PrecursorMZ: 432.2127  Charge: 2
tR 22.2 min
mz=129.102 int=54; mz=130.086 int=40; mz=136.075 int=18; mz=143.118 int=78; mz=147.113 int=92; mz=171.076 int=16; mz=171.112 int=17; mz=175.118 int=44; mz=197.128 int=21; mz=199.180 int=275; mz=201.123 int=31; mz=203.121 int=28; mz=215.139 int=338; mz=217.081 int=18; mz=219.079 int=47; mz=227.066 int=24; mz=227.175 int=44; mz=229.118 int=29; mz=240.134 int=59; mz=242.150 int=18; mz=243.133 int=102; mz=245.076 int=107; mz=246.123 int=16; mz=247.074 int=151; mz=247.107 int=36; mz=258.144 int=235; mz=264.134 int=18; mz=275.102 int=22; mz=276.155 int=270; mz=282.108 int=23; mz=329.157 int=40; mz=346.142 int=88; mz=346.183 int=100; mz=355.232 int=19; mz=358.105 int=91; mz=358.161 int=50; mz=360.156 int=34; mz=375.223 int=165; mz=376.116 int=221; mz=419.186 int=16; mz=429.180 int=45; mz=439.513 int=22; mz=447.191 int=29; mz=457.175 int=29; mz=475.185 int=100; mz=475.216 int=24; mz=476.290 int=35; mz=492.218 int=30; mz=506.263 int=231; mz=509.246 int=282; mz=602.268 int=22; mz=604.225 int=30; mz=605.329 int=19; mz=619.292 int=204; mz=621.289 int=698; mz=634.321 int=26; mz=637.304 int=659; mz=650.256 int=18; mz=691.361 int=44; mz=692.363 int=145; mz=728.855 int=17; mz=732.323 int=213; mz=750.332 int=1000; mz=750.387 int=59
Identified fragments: 129.10 -> y1-H2O, 130.09 -> y1-NH3, 147.11 -> y1, 201.12 -> int(VE-CO), 215.14 -> a2, 217.08 -> int(ED-CO), 219.08 -> int(DM-CO), 227.07 -> int(ED-H2O), 229.12 -> int(VE), 243.13 -> b2, 245.08 -> int(ED), 247.07 -> int(DM), 258.14 -> y2-H2O, 276.16 -> y2, 346.14 -> int(DMV), 358.11 -> int(EDM-H2O), 358.16 -> b3, 360.16 -> int(MVE), 375.22 -> y3, 376.12 -> int(EDM), 475.19 -> int(EDMV), 506.26 -> y4, 621.29 -> y5, 732.32 -> y6-H2O, 750.33 -> y6
Peptide matches: {"IEDMVEK": "near certain"}
Calculated monoisotopic mass: 862.4106 Da
Precursor error: +0.3 ppm
Explained intensity: 63%
Cleavages seen: 6 of 6
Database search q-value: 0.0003
Organism: Staphylococcus aureus
Apparently also in the isolation window: LIQYGNR, charge 2, m/z 432.24; its peaks: 175.12 -> y1, 227.18 -> b2, 346.18 -> y3, 355.23 -> b3, 509.25 -> y4, 637.30 -> y5, 750.39 -> y6

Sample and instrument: Organism: Staphylococcus aureus. Sample conditions: extract: insoluble protein fraction, trypsin digest. Proteins were cut into peptides with trypsin. Instrument for these spectra: Q Exactive.